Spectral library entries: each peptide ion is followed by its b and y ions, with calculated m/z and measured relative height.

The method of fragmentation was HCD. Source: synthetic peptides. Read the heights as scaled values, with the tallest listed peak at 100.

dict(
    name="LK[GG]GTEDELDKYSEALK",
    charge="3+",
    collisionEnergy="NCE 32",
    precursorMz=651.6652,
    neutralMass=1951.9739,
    ms2=[(147.113, 33, "y1"), (260.197, 15, "y2"), (331.234, 12, "y3"), (356.229, 8, "b2"), (419.737, 9, "y7²⁺"), (460.277, 5, "y4"), (477.251, 4, "y8²⁺"), (533.793, 4, "y9²⁺"), (547.309, 17, "y5"), (598.314, 11, "y10²⁺"), (655.827, 8, "y11²⁺"), (710.372, 36, "y6"), (720.349, 12, "y12²⁺"), (770.872, 13, "y13²⁺"), (799.383, 100, "y14²⁺"), (838.467, 19, "y7"), (847.399, 6, "b14²⁺"), (887.411, 17, "b7"), (920.452, 28, "y15²⁺"), (953.494, 27, "y8"), (1066.578, 12, "y9"), (1310.647, 5, "y11")]
)

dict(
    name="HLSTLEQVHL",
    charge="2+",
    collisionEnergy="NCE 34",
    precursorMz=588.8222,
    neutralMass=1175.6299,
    ms2=[(132.102, 4, "y1"), (251.150, 100, "b2"), (269.161, 92, "y2"), (338.182, 6, "b3"), (341.182, 4, "b6²⁺"), (368.229, 14, "y3"), (405.211, 2, "b7²⁺"), (439.230, 7, "b4"), (496.288, 5, "y4"), (523.275, 9, "b9²⁺"), (552.314, 10, "b5"), (625.330, 6, "y5"), (681.357, 14, "b6"), (738.414, 4, "y6"), (809.415, 24, "b7"), (839.462, 4, "y7"), (908.484, 28, "b8"), (926.494, 38, "y8"), (1039.578, 12, "y9")]
)

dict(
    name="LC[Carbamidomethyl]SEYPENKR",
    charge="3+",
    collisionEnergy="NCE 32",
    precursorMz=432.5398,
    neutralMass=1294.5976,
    ms2=[(175.119, 11, "y1"), (209.132, 1, "y3²⁺"), (274.122, 7, "b2"), (303.214, 3, "y2"), (322.180, 32, "y5²⁺"), (361.154, 1, "b3"), (403.711, 15, "y6²⁺"), (417.257, 13, "y3"), (468.233, 1, "y7²⁺"), (490.197, 1, "b4"), (511.749, 7, "y8²⁺"), (546.299, 14, "y4"), (591.764, 7, "y9²⁺"), (643.352, 100, "y5"), (806.416, 27, "y6"), (935.458, 10, "y7"), (1022.490, 5, "y8")]
)

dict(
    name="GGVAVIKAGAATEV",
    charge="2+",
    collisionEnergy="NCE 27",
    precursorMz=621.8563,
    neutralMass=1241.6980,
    ms2=[(118.086, 10, "y1"), (214.119, 61, "b3"), (247.129, 18, "y2"), (285.156, 100, "b4"), (348.177, 15, "y3"), (384.224, 74, "b5"), (412.753, 1, "b10²⁺"), (419.214, 3, "y4"), (448.272, 4, "b11²⁺"), (497.308, 30, "b6"), (498.795, 7, "b12²⁺"), (547.272, 2, "y6"), (563.317, 5, "b13²⁺"), (618.309, 9, "y7"), (625.403, 2, "b7"), (696.440, 9, "b8"), (746.404, 44, "y8"), (753.462, 7, "b9"), (824.499, 13, "b10"), (859.488, 90, "y9"), (895.536, 23, "b11"), (958.557, 42, "y10"), (996.584, 24, "b12"), (1029.594, 27, "y11"), (1125.626, 12, "b13")]
)

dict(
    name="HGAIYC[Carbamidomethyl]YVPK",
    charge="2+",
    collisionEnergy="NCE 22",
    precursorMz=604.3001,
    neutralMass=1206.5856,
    ms2=[(147.113, 3, "y1"), (195.088, 20, "b2"), (244.166, 100, "y2"), (266.125, 14, "b3"), (343.234, 4, "y3"), (351.655, 3, "b6²⁺"), (379.209, 14, "b4"), (433.187, 5, "b7²⁺"), (482.721, 4, "b8²⁺"), (506.297, 1, "y4"), (542.272, 4, "b5"), (666.328, 3, "y5"), (702.303, 5, "b6"), (829.391, 14, "y6"), (865.366, 14, "b7"), (942.475, 11, "y7"), (964.435, 95, "b8"), (1013.512, 17, "y8"), (1070.534, 29, "y9")]
)

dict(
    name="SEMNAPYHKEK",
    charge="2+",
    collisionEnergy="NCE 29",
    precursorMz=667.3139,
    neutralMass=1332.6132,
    ms2=[(147.113, 11, "y1"), (217.082, 68, "b2"), (276.155, 13, "y2"), (348.122, 14, "b3"), (401.216, 2, "y6²⁺"), (404.250, 17, "y3"), (436.735, 3, "y7²⁺"), (462.165, 13, "b4"), (493.756, 8, "y8²⁺"), (533.202, 21, "b5"), (541.309, 21, "y4"), (559.277, 64, "y9²⁺"), (594.261, 6, "b10²⁺"), (623.798, 8, "y10²⁺"), (704.373, 7, "y5"), (801.425, 100, "y6"), (872.462, 41, "y7"), (930.377, 7, "b8"), (986.505, 40, "y8"), (1058.472, 9, "b9"), (1117.546, 27, "y9"), (1187.515, 5, "b10")]
)

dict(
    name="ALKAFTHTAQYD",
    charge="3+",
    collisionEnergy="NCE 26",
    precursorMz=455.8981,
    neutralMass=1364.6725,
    ms2=[(134.045, 89, "y1"), (185.128, 17, "b2"), (297.108, 33, "y2"), (313.223, 3, "b3"), (384.261, 8, "b4"), (385.221, 5, "b7²⁺"), (435.745, 18, "b8²⁺"), (471.264, 33, "b9²⁺"), (531.329, 2, "b5"), (535.293, 100, "b10²⁺"), (616.825, 11, "b11²⁺"), (632.377, 3, "b6"), (769.436, 6, "b7"), (870.483, 3, "b8"), (941.520, 14, "b9"), (1069.579, 11, "b10")]
)

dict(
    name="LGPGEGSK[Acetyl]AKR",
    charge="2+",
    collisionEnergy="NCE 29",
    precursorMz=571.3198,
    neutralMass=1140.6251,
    ms2=[(171.113, 2, "b2"), (175.119, 4, "y1"), (303.214, 1, "y2"), (374.251, 2, "y3"), (409.230, 1, "y7²⁺"), (437.741, 3, "y8²⁺"), (454.230, 2, "b5"), (486.267, 100, "y9²⁺"), (514.778, 49, "y10²⁺"), (544.357, 1, "y4"), (631.389, 2, "y5"), (688.410, 14, "y6"), (817.453, 4, "y7"), (874.474, 8, "y8"), (971.527, 4, "y9"), (1028.548, 2, "y10")]
)

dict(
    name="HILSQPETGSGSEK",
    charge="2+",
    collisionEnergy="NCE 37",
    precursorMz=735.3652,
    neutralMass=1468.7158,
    ms2=[(147.113, 7, "y1"), (251.150, 97, "b2"), (276.155, 4, "y2"), (363.187, 7, "y3"), (364.234, 19, "b3"), (420.209, 13, "y4"), (451.266, 5, "b4"), (482.248, 2, "b9²⁺"), (507.241, 17, "y5"), (564.262, 22, "y6"), (579.325, 12, "b5"), (665.310, 37, "y7"), (794.353, 4, "y8"), (805.420, 3, "b7"), (891.405, 100, "y9"), (1019.464, 2, "y10"), (1106.496, 21, "y11"), (1219.580, 44, "y12"), (1332.664, 8, "y13")]
)

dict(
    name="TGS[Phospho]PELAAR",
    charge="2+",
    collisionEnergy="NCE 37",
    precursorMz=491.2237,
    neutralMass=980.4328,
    ms2=[(159.076, 16, "b2"), (175.119, 21, "y1"), (246.156, 9, "y2"), (317.193, 36, "y3"), (326.075, 9, "b3"), (328.690, 37, "y6²⁺"), (430.277, 100, "y4"), (559.320, 57, "y5"), (656.373, 81, "y6")]
)

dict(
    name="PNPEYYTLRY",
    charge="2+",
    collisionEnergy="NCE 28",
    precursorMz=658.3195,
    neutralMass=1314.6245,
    ms2=[(182.081, 11, "y1"), (212.103, 53, "b2"), (338.182, 2, "y2"), (438.198, 2, "b4"), (451.266, 3, "y3"), (552.314, 8, "y4"), (552.772, 38, "y8²⁺"), (567.783, 3, "b9²⁺"), (609.793, 6, "y9²⁺"), (715.377, 14, "y5"), (764.325, 2, "b6"), (878.441, 21, "y6"), (1007.483, 10, "y7"), (1104.536, 100, "y8"), (1134.558, 2, "b9"), (1218.579, 4, "y9")]
)